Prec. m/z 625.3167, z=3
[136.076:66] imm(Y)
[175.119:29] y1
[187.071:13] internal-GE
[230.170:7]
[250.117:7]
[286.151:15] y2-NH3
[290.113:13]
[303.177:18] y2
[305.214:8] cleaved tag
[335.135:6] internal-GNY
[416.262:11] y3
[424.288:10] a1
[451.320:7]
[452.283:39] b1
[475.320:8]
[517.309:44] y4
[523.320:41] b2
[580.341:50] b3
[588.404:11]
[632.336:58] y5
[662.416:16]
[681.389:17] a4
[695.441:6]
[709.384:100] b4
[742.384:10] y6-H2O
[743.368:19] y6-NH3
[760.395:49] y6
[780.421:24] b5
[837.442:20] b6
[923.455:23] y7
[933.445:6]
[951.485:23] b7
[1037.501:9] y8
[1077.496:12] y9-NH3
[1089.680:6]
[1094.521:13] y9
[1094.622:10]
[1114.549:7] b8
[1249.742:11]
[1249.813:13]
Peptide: (tmtpro)-FAGEAGNYQDTIQR
Match confidence: firm
Mods: a TMTpro tag on the N-terminus
Calculated mass: 1872.9291 Da
Intensity explained: 86%
Bonds covered: 13 of 13
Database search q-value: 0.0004
Protein: Desmin (DES, A0A9F2KTA2)
Residues: 345-358
Precursor neutral mass: 1872.928 Da

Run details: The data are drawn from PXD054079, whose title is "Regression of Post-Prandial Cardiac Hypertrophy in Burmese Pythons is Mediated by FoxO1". The sample was obtained from Python bivittatus. Experimental condition: material: heart ventricle tissue; mixed: pooled feeding timepoints (TMT multiplex). Digestion enzyme: trypsin. Which instrument? Q Exactive HF-X. Fragments with a clear isotope pattern were recalculated as singly charged ions.